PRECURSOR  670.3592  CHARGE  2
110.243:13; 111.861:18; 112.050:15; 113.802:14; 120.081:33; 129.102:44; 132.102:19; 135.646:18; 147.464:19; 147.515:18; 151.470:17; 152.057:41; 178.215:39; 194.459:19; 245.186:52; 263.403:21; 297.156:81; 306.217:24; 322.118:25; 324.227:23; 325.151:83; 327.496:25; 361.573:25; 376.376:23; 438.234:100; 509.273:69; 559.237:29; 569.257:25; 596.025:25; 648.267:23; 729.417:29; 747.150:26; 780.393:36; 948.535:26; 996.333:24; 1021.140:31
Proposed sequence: [-17.0265]-QGGVLAGDVTDVLL (90%)
Elemental formula: C59H98N14O21
Error: +0.6 ppm
Explained intensity: 38%
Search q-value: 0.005
Residues whose order the peaks leave open: Q1-V4, G7-V9, T10-V12
Assignments: 132.102 (y1), 245.186 (y2), 297.156 (a4), 325.151 (b4), 438.234 (b5), 509.273 (b6), 780.393 (b9)

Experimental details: The sample comes from Homo sapiens. HLA-I immunoprecipitation from isolated hepatocytes; peptides eluted with 0.15% TFA, 10 kDa filtered, C18/HLB desalted; nanoLC (50 cm C18, 2 h gradient) on Orbitrap Fusion Lumos, positive mode, DDA with HCD fragmentation. Sample details: extract: HLA-I bound peptides (immunoprecipitation). No enzymatic digestion preceded the measurement of these peptides. How were the spectra acquired? On Orbitrap Fusion Lumos, using HCD.